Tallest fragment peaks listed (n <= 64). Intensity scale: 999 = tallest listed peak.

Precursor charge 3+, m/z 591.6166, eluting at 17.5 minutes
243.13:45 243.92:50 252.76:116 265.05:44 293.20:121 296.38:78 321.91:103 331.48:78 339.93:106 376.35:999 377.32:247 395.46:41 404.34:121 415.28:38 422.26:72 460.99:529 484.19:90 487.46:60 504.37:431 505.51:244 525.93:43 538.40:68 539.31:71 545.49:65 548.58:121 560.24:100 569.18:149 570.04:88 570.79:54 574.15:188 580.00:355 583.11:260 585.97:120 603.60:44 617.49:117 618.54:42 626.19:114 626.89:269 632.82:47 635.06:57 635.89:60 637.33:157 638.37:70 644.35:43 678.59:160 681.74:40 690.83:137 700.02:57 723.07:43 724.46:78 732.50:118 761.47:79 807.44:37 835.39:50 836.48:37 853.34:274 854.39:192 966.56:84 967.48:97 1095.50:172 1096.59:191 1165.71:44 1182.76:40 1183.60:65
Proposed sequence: YEESQSELESSQK(tmt)
Assignment confidence: very strong
PTMs: a TMT 6/10/11-plex tag on K13
Precursor mass error: -2.0 ppm
Matched intensity: 57%
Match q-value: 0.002
Observed mass: 1771.828 Da
Residues the ladder does not order: Y1-E2
Interpreted peaks: 376.35 is y1; 504.37 is y2; 252.76 is y2^2; 296.38 is y3^2; 678.59 is y4; 339.93 is y4^2; 807.44 is y5; 460.99 is y6^2; 569.18 is y8^2; 632.82 is y9^2; 293.20 is b2; 422.26 is b3; 637.33 is b5; 724.46 is b6; 853.34 is b7; 966.56 is b8; 484.19 is b8^2; 1095.50 is b9; 548.58 is b9^2; 487.46 is y2-17; 835.39 is b7-18; 539.31 is b9-18^2; 404.34 is y5^2 or b3-18; 585.97 is parent-18^3; 377.32 is y1 M+1; 638.37 is b5 M+1; 854.39 is b7 M+1

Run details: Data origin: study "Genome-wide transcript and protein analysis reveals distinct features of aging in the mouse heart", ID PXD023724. Sampled organism(s): Mus musculus. The sample: strain: Diversity Outbred; material: heart; mixed in run: 10 mice of ages 6, 12 and 18 months, both sexes. Cleavage enzyme: trypsin. For these measurements the instrument was Orbitrap Fusion and fragmentation was done by CID. MS2 resolution: low (0.5 m/z tolerance).